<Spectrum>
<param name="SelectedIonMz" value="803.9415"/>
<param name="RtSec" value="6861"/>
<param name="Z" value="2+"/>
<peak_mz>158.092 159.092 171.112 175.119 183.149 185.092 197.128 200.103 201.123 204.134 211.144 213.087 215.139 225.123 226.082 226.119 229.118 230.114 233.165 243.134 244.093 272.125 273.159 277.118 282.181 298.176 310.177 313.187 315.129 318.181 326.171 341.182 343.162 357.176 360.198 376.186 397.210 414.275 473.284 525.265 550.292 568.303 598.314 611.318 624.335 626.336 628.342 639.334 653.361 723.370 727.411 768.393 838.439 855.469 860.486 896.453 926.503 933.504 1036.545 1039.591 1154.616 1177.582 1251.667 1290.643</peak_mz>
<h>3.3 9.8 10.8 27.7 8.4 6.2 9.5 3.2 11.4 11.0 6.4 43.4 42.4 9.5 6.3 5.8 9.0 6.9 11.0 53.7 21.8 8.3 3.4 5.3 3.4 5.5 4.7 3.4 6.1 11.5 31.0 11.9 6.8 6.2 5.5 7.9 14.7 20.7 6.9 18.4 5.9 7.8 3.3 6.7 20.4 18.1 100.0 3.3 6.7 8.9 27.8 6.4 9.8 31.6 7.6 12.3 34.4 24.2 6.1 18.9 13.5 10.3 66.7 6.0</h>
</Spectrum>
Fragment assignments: 175.119 is y1, 628.342 is y6, 727.411 is y7, 855.469 is y8, 926.503 is y9, 1039.591 is y10, 1154.616 is y11, 1251.667 is y12, 626.336 is y12 2+, 243.134 is b2, 568.303 is b5, 158.092 is y1-NH3, 611.318 is y6-NH3, 838.439 is y8-NH3, 225.123 is b2-H2O, 550.292 is b5-H2O, 215.139 is a2, 183.149 is LP-CO internal, 185.092 is PD-CO internal, 197.128 is VP internal, 200.103 is AQ internal, 201.123 is DL-CO internal, 211.144 is LP internal, 213.087 is PD internal, 226.119 is PGA internal, 229.118 is DL internal, 313.187 is LAQ internal, 326.171 is LPD internal, 357.176 is GALD internal, 397.210 is PDLA internal, 525.265 is PDLAQ internal, 624.335 is PDLAQV internal
Match: ELLPDLAQVPGALDR
Match probability: 99%
Modifications: none; Elemental formula: C71H119N19O23; Monoisotopic mass: 1605.8726 Da; Error: -2.6 ppm; Matched intensity: 71%; Bond coverage: 9 of 14; Protein match: Glucose-6-phosphate 1-dehydrogenase (zwf-1, Q5LRS7); Neutral mass: 1605.868 Da

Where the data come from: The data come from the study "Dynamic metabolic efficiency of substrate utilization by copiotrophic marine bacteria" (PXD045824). The study covers Alteromonas macleodii and Ruegeria pomeroyi DSS-3. Conditions of this sample: strain: DSS-3; material: cells; medium: acetate. Proteolytic enzyme: trypsin. Source instrument: Orbitrap Fusion.